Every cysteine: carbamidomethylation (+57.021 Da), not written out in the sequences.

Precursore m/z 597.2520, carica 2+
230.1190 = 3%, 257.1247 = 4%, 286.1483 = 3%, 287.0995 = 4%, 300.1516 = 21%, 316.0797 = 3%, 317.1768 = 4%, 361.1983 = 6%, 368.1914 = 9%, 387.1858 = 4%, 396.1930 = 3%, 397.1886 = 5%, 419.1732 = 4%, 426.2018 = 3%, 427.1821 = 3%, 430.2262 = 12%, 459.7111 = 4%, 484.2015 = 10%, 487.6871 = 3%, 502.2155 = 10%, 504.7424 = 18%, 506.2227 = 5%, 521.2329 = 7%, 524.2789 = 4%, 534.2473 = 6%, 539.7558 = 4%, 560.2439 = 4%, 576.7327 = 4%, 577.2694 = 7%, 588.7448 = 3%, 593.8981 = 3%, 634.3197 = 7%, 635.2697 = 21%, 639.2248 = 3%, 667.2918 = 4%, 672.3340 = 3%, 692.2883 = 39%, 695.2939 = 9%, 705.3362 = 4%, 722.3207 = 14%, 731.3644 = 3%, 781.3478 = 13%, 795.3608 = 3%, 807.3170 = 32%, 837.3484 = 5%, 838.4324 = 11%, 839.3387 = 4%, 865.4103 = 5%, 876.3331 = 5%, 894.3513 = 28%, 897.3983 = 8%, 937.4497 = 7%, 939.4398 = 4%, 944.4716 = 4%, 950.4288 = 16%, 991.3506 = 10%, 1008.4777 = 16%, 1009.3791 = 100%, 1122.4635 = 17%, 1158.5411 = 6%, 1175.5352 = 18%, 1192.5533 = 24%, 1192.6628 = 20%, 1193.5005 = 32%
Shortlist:
* ALDSDGNCWR (prob. 0.99)
Mods: only the fixed ones; Precursor error: -3.1 ppm; Explained intensity: 51%; Protein: Aminoglycoside phosphotransferase domain-containing protein (Amuc_0030, B2UL88); Protein positions: 101-110; Protein's organism: Akkermansia muciniphila; Peptide ends: one end was not made by the enzyme; Stretches of unproven order: W9-R10
Identified fragments:
1009.3791 y8+
692.2883 y5+
807.3170 y6+
1193.5005 parent+
894.3513 y7+
635.2697 y4+
300.1516 b3+
1122.4635 y9+
991.3506 y8-H2O+
502.2155 b5+
484.2015 b5-H2O+
521.2329 y3+
361.1983 y2+
876.3331 y7-H2O+
387.1858 b4+
287.0995 DGN internal
588.7448 parent-NH3++

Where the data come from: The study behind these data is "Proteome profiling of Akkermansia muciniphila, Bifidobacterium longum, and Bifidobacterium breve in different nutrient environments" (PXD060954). The sample is from Akkermansia muciniphila ATCC BAA-835. The study asks how glycans shape growth and protein expression of Akkermansia muciniphila, Bifidobacterium breve and Bifidobacterium longum in monoculture and pairwise co-culture. Cultures were grown anaerobically for 24 h in BHI base medium alone or with glucose + N-acetylglucosamine, mucin or arabinoxylan, with three biological replicates each, and analysed by label-free proteomics. Sample details: strain: ATCC BAA-835; treatment: monoculture; medium: BHI base medium; material: cell pellet; time: 24 h. The peptides come from proteins digested with trypsin. Analysis was carried out on timsTOF Pro.